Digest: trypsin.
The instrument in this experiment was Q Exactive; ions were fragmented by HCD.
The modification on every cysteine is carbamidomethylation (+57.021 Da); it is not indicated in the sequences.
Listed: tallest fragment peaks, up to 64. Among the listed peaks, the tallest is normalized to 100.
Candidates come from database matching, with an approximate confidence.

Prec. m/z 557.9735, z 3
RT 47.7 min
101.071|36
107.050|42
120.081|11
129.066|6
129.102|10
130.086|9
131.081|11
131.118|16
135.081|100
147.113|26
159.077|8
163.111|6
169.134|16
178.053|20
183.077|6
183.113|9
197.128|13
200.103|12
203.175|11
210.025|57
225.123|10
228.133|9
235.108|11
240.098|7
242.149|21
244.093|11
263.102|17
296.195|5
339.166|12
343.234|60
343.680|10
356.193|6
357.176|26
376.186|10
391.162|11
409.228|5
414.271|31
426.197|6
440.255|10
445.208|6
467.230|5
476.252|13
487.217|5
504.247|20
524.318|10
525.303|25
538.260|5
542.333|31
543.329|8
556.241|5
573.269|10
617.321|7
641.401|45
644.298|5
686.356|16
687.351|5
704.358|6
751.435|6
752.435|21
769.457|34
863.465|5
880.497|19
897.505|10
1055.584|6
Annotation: y1 +K = 147.113, y3 +PV = 343.234, y4 +A = 414.271, y5 +Q = 542.333, y6 +V = 641.401, y7 +Q = 769.457, y8 +Q = 897.505, y10 +SA = 1055.584, b2 +LQ = 242.149, b3 +D = 357.176, b4 +F = 504.247, b5 +L = 617.321, b6 +S = 704.358, y1-H2O = 129.102, y1-NH3 = 130.086, y5-NH3 = 525.303, y7-NH3 = 752.435, y8-NH3 = 880.497, b2-NH3 = 225.123, b3-H2O = 339.166, b4-NH3 = 487.217, b6-H2O = 686.356, a4 = 476.252, internal-SA-CO = 131.081, internal-SA = 159.077, internal-PV-CO = 169.134, internal-PV = 197.128, internal-AQ = 200.103, internal-QV = 228.133, internal-DF-CO = 235.108, internal-QD = 244.093, internal-DF = 263.102, internal-QQV = 356.193, internal-DFL = 376.186, internal-QDF = 391.162, immonium Q = 101.071, immonium F = 120.081
ID: LQDFLSAQQVQAPVK 0.99
Precursor mass error: -0.3 ppm | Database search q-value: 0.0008 | Measured neutral mass: 1670.899 Da | Residues whose order the peaks leave open: L1-Q2, P13-V14